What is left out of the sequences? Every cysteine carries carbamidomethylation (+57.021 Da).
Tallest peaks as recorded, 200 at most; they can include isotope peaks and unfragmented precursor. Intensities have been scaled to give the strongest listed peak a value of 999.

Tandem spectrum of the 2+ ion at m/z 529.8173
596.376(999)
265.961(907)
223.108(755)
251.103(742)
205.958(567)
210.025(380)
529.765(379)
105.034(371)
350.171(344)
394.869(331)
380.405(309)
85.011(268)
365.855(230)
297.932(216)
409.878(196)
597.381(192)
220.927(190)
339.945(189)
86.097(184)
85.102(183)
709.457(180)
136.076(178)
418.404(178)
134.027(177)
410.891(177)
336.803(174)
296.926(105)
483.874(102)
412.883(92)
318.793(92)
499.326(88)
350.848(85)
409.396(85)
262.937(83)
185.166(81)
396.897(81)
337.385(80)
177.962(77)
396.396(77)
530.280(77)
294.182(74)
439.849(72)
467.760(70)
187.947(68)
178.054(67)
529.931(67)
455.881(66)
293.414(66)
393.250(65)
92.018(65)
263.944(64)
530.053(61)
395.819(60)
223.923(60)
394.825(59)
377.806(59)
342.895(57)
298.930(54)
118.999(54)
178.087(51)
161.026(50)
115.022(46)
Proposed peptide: SYVLPPVVGK
Match probability: 0.90
PTMs: none; Chemical formula: C51H83N11O13; Theoretical neutral mass: 1057.6172 Da; Residues whose order the peaks leave open: S1-Y2, P6-K10
Peaks accounted for: immonium L/I 86.097, immonium Y 136.076, a2 223.108, b2 251.103, internal PPV 294.182, b3 350.171, internal PPVV 393.250, y5 499.326, y6 596.376, y6 13C 597.381, y7 709.457

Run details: Organisms in this study: Leishmania tarentolae and Trypanosoma cruzi strain CL Brener. Proteins precipitated with ammonium acetate in methanol, trypsin digested, analysed by nanoLC-MS/MS on a Q Exactive Plus with EASY-nLC 1000. Protein digestion was performed with trypsin.